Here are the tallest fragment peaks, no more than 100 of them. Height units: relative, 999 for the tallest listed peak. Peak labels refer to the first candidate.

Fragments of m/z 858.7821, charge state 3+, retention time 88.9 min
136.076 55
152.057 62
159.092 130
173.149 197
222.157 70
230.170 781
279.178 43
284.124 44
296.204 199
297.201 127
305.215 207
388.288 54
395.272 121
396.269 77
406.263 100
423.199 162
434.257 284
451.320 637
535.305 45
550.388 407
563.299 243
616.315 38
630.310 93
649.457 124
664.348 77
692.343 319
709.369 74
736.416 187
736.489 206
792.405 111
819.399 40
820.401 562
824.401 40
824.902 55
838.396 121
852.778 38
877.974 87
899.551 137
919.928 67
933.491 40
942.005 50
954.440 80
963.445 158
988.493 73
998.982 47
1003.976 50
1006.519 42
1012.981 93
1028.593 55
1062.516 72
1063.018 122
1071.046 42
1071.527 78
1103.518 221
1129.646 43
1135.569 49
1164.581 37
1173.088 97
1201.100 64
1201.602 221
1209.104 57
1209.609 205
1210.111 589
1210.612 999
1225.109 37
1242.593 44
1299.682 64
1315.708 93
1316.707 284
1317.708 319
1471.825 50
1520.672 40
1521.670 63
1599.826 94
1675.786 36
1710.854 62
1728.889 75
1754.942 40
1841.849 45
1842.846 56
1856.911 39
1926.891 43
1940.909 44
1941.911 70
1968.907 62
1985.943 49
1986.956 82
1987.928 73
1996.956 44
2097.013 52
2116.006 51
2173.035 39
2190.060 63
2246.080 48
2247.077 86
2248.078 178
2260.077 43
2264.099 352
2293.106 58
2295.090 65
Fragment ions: [(451.320, "y1 +K(+304.21)"), (550.388, "y2 +V"), (649.457, "y3 +V"), (736.489, "y4 +S"), (899.551, "y5 +Y"), (1028.593, "y6 +E"), (1129.646, "y7 +T"), (1471.825, "y9 +RW"), (736.416, "y9++"), (1754.942, "y12 +PAD"), (877.974, "y12++"), (942.005, "y13++ +Q"), (1006.519, "y14++ +E"), (1071.046, "y15++ +E"), (434.257, "b1 +(+304.21)-E"), (563.299, "b2 +E"), (692.343, "b3 +E"), (820.401, "b4 +Q"), (988.493, "b6 +PA"), (1103.518, "b7 +D"), (630.310, "b8++ +R"), (1675.786, "b11 +WTE"), (838.396, "b11++"), (919.928, "b12++ +Y"), (963.445, "b13++ +S"), (1012.981, "b14++ +V"), (1062.516, "b15++ +V"), (933.491, "y13-NH3++"), (1242.593, "b8-NH3"), (954.440, "b13-H2O++"), (1003.976, "b14-H2O++"), (406.263, "a1"), (535.305, "a2"), (664.348, "a3"), (792.405, "a4"), (852.778, "precursor-H2O+++"), (284.124, "int. PAD"), (136.076, "Imm-Y"), (159.092, "Imm-W"), (305.215, "whole tag"), (1063.018, "b15++ iso1")]
ID: (+304.21)-EEEQPADRWTEYSVVK(+304.21)
Posterior probability: 99%
Bond coverage: 14 of 15 | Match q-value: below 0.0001 | Protein: Titin (TTN, Q8WZ42) | Location: 19766-19781 | Organism: Homo sapiens | Order not fixed by the main ion series: P5-A6

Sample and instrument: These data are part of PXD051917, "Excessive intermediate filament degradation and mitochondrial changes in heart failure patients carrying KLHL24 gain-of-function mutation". The sample analysed here came from Homo sapiens. Protein digestion was performed with trypsin. Spectra from Orbitrap Exploris 480, fragmentation method HCD.